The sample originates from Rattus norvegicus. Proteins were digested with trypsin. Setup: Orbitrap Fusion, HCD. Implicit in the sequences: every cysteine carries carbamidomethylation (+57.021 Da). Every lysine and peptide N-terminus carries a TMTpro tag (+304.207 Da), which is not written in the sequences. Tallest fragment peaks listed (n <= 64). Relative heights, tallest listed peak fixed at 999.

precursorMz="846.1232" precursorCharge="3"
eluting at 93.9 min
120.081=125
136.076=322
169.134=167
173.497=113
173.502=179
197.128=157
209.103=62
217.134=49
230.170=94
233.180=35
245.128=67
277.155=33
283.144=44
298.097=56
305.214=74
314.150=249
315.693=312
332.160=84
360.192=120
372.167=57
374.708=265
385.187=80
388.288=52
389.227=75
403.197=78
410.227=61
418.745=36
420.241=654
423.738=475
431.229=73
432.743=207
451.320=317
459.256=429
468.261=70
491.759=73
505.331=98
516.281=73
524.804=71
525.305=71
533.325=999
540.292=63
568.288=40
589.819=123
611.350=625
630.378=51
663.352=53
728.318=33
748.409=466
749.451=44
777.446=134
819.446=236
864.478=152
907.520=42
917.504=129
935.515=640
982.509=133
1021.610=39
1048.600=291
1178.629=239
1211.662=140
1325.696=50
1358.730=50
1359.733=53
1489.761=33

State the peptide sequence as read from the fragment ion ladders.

The precursor has m/z 846.1232 and charge 3+, which gives a neutral mass of 2535.348 Da.

y series, read from the C-terminus, starting from water plus a proton (19.018):
y1 451.320: +432.302 = K(+304.21)
y2 611.350: +160.030 = C(+57.02)
y3 748.409: +137.059 = H
y4 819.446: +71.037 = A
y5 982.509: +163.063 = Y
y7 1178.629: +196.120 = possibly P + V
y8 1325.696: +147.067 = F
Gap from the last y ion to MH+: 1210.66 = unidentified residues

Reading the b ions from the N-terminus, with a proton (1.007) as the start:
b1 420.241: +419.234 = D with the terminal +304.21
b2 533.325: +113.084 = L/I
b3 630.378: +97.053 = P
b4 777.446: +147.068 = F
b5 864.478: +87.032 = S
b6 935.515: +71.037 = A
b7 1048.600: +113.085 = L/I
b8 1211.662: +163.062 = Y
b9 1358.730: +147.068 = F

So far the sequence reads DLPFSALYF[196.120 Da]YAHCK, with masses in place of the unread parts. L is written for L/I.

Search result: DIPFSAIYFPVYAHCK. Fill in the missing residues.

196.120 Da is PV, whose residues add up to 196.121.
The peptide's calculated mass is 2535.348 Da.

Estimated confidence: almost certain, 99%
Fragment ions:
451.320,y(1) +K
611.350,y(2) +C
748.409,y(3) +H
374.708,y(3)++
819.446,y(4) +A
410.227,y(4)++
982.509,y(5) +Y
491.759,y(5)++
1178.629,y(7) +PV
589.819,y(7)++
1325.696,y(8) +F
663.352,y(8)++
420.241,b(1) +D
533.325,b(2) +I
630.378,b(3) +P
777.446,b(4) +F
864.478,b(5) +S
935.515,b(6) +A
1048.600,b(7) +I
1211.662,b(8) +Y
1358.730,b(9) +F
917.504,b(6)-H2O
505.331,a(2)
749.451,a(4)
907.520,a(6)
169.134,internal PV-CO
197.128,internal PV
209.103,internal AH
217.134,internal PF-CO
245.128,internal PF
277.155,internal IY
298.097,internal HC
314.150,internal PFS-H2O
332.160,internal PFS
360.192,internal PVY
372.167,internal YAH
403.197,internal PFSA
431.229,internal PVYA
516.281,internal PFSAI
568.288,internal PVYAH
728.318,internal PVYAHC
120.081,imm F
136.076,imm Y
305.214,cleaved tag
1359.733,b(9) M+1